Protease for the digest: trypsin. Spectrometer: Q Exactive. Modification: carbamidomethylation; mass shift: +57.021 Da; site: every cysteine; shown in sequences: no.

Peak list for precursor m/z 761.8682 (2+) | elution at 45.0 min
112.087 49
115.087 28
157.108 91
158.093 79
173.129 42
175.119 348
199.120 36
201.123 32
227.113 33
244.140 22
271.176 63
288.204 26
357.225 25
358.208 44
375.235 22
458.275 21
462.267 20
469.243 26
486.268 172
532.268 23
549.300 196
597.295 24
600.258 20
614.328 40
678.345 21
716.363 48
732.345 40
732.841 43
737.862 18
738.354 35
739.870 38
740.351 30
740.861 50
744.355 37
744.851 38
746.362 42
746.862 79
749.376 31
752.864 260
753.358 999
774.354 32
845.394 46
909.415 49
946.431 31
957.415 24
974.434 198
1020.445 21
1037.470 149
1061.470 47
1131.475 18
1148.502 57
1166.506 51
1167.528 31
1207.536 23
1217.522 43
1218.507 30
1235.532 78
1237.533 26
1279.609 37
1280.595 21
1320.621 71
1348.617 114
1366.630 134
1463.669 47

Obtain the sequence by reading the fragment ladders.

Converting the precursor at m/z 761.8682 (2+) to neutral mass gives 1521.722 Da.

y-ion series, C-terminus onward, starting at 19.018 (water plus a proton):
y1 175.119: +156.101 = R
y2 288.204: +113.085 = L/I
y3 375.235: +87.031 = S
y4 462.267: +87.032 = S
y5 549.300: +87.033 = S
y6 678.345: +129.045 = E
y7 749.376: +71.031 = A
y8 909.415: +160.039 = C(+57.02)
y9 1037.470: +128.055 = Q
y10 1166.506: +129.036 = E
y11 1279.609: +113.103 = L/I
y12 1366.630: +87.021 = S
Whole peptide (MH+) minus the last y ion: 156.10 = R

b ladder, read from the N-terminal end, beginning with a proton (1.007):
b2 244.140: +243.133 = tentatively D + K, or R + S, order unknown
b3 357.225: +113.085 = L/I
b4 486.268: +129.043 = E
b5 614.328: +128.060 = Q
b6 774.354: +160.026 = C(+57.02)
b7 845.394: +71.040 = A
b8 974.434: +129.040 = E
b9 1061.470: +87.036 = S
b10 1148.502: +87.032 = S
b11 1235.532: +87.030 = S
b12 1348.617: +113.085 = L/I
From the end of the b ladder to the whole peptide (MH+, less water): 156.10 = R

Spectrum assigned to RSIEQCAESSSLR (calc. 1521.721 Da). The ladders do not distinguish L from I.

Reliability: 99%
Explained peaks: 753.358 -> precursor-NH3²⁺; 175.119 -> y1; 752.864 -> precursor-H2O²⁺; 974.434 -> b8; 549.300 -> y5; 486.268 -> b4; 1037.470 -> y9; 1366.630 -> y12; 1348.617 -> b12; 157.108 -> y1-H2O; 158.093 -> y1-NH3; 1235.532 -> b11; 1320.621 -> a12; 271.176 -> y2-NH3; 1148.502 -> b10; 1166.506 -> y10; 112.087 -> imm(R-NH3); 909.415 -> y8; 1061.470 -> b9; 845.394 -> b7; 358.208 -> y3-NH3; 1217.522 -> b11-H2O; 746.362 -> a6; 173.129 -> internal SI-CO; 732.345 -> y7-NH3; 614.328 -> b5; 1279.609 -> y11; 227.113 -> b2-NH3; 774.354 -> b6; 201.123 -> internal SI; 749.376 -> y7; 1218.507 -> b11-NH3; 469.243 -> b4-NH3; 288.204 -> y2; 357.225 -> b3; 957.415 -> b8-NH3; 597.295 -> b5-NH3; 532.268 -> y5-NH3; 1207.536 -> a11; 375.235 -> y3; 244.140 -> b2; 1020.445 -> y9-NH3; 458.275 -> a4; 678.345 -> y6; 462.267 -> y4; 1131.475 -> b10-NH3